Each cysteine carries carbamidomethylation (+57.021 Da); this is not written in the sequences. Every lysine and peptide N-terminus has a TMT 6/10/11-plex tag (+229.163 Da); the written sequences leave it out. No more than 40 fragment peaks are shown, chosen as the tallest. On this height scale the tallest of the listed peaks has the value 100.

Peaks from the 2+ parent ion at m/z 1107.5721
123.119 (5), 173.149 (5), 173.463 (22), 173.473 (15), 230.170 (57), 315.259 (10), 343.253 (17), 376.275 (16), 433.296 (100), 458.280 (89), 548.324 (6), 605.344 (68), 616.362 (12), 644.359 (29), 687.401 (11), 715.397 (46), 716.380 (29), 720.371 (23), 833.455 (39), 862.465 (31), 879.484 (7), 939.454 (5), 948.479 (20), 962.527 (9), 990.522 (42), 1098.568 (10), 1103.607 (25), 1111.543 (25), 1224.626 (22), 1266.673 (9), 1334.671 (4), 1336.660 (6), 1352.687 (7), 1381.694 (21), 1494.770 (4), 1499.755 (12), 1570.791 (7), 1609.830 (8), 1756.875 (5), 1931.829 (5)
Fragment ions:
376.275,y1 +K
433.296,y2 +G
548.324,y3 +D
605.344,y4 +G
720.371,y5 +D
833.455,y6 +I
948.479,y7 +D
1111.543,y8 +Y
1224.626,y9 +L
1352.687,y10 +Q
1499.755,y11 +F
1570.791,y12 +A
1756.875,y13 +W
343.253,b1 +L
458.280,b2 +D
644.359,b3 +W
715.397,b4 +A
862.465,b5 +F
990.522,b6 +Q
1103.607,b7 +L
1266.673,b8 +Y
1381.694,b9 +D
1494.770,b10 +I
1334.671,y10-H2O
315.259,a1
616.362,a3
687.401,a4
962.527,a6
1098.568,prec-H2O²⁺
230.170,cleaved tag
Proposed peptide: LDWAFQLYDIDGDGK
Estimated confidence: firm, 99%
Modified residues: only the fixed ones
Chemical formula: C97[13C]8H154N20[15N]2O30
Monoisotopic mass: 2213.1410 Da
Precursor error: -5.1 ppm
Explained intensity: 88%
Cleavages seen: 14 of 14
From protein: Calcium-binding protein NCS-1 (CTHT_0030160, G0S3P8)
Residues: 103-117
Observed mass: 2213.130 Da
Residues whose order the peaks leave open: none

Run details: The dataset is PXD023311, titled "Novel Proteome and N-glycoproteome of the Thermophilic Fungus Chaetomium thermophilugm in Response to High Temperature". The sample was taken from Thermochaetoides thermophila. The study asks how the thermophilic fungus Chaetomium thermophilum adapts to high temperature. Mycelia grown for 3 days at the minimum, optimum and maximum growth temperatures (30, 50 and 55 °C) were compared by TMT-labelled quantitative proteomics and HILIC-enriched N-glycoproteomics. Sample details: strain: CGMCC 3.17990; material: mycelium; medium: CCM medium; time: 3 days growth; temperature: 30, 50 and 55 °C mixed in one TMT set; fraction: 1. The sample was digested using trypsin. MS/MS on Q Exactive Plus, fragmentation by HCD.